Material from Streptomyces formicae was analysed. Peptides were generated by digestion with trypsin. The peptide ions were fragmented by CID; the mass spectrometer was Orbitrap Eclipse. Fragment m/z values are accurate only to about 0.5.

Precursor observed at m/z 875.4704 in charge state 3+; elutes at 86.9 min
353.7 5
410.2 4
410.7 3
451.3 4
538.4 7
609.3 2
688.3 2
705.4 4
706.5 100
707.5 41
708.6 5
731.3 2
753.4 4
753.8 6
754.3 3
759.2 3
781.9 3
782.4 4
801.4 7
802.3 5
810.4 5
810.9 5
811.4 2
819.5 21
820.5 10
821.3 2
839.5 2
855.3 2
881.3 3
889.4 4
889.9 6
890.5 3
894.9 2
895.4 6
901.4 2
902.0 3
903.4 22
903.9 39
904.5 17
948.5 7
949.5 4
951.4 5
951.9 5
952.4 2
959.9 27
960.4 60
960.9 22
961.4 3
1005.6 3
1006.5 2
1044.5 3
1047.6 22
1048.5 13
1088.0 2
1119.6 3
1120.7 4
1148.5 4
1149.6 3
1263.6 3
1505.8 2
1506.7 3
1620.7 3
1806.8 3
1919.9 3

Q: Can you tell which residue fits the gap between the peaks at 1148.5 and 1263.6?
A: Here the gap is 115.1, a match for aspartate (D) with its residue mass of 115.0.

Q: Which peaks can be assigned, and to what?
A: 706.5 = y4 | 960.4 = b16^2+ | 707.5 = y4 13C | 903.9 = b15^2+ | 1047.6 = b8 | 819.5 = y5 | 1048.5 = b8 13C | 820.5 = y5 13C | 538.4 = y2 | 948.5 = b7 | 810.4 = b14^2+ | 353.7 = y4^2+ | 1148.5 = b9 | 949.5 = b7 13C | 451.3 = y1 | 1120.7 = a9 | 753.4 = b12^2+ | 410.2 = y5^2+ | 1119.6 = y8 | 1149.6 = b9 13C | 781.9 = b13^2+ | 1263.6 = b10 | 1005.6 = y6 | 609.3 = y3 | 688.3 = b5 | 1505.8 = b12 | 1006.5 = y6 13C

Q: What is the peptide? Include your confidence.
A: [TMTpro]-GPGGDLFVTDNQGGWLPASK[TMTpro] [almost certain, 99%]

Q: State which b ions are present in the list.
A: b5, b7, b8, b9, b10, b12, b13, b14, b15 and b16.

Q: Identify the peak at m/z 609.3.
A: m/z 609.3 represents y3, namely the last 3 residues (ASK), charge 1+.

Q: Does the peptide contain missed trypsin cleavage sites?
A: No.

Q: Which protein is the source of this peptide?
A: Putative large multi-functional protein (KY5_0679, A0A291Q2I4), residues 391 to 410.